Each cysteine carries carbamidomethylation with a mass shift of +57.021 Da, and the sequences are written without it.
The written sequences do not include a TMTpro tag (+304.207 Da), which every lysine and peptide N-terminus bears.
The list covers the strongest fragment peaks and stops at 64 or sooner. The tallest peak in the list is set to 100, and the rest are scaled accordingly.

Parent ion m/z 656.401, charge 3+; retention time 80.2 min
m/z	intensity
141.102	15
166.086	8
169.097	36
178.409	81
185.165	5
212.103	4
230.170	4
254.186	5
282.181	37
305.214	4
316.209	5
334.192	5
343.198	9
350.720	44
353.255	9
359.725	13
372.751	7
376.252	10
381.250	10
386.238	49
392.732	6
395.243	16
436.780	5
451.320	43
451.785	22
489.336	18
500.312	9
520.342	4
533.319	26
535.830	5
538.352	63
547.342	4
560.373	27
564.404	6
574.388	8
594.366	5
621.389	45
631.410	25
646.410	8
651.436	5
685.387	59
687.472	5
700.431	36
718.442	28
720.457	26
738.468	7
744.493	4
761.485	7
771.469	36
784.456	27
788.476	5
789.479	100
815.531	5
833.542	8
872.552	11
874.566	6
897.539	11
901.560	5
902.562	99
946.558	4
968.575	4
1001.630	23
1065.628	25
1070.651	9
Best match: ALAASALPALVM[+15.9949]SK
Assignment confidence: 99%
Share of listed intensity explained: 71%; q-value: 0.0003; From protein: Large ribosomal subunit protein uL4 (RPL4, P36578); Position in protein: 127-140; Protein's organism: Homo sapiens; Specificity: one end was not made by the enzyme; Stretches of unproven order: none
Peaks accounted for: 789.479: b(6) | 902.562: b(7) | 538.352: y(2) | 685.387: y(3) | 621.389: y(3)-64 | 451.320: y(1) | 282.181: int ALP | 169.097: int PA | 700.431: b(5)-18 | 771.469: b(6)-18 | 718.442: b(5) | 784.456: y(4) | 560.373: b(3) | 533.319: y(7)^2 | 720.457: y(4)-64 | 1065.628: y(7) | 631.410: b(4) | 1001.630: y(7)-64 | 489.336: b(2) | 141.102: int PA-28 | 897.539: y(5) | 376.252: b(1) | 381.250: int PALV | 1070.651: b(9) | 343.198: y(3)^2 | 833.542: y(5)-64 | 761.485: a(6) | 874.566: a(7) | 392.732: y(4)^2 | 334.192: y(3)-18^2 | 968.575: y(6) | 520.342: y(2)-18 | 305.214: cleaved tag

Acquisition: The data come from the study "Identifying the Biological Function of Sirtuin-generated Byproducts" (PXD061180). The biological material was derived from Homo sapiens. Sample conditions: strain: HCT116; material: cell lysate; extract: soluble fraction after 48-58 °C heat gradient; multiplexed treatments: water control, O-acetyl-ADP-ribose, ADP-ribose, nicotinamide, NAD, AMP (1 mM each). Digest: trypsin. MS/MS on Orbitrap Fusion Lumos, fragmentation by HCD.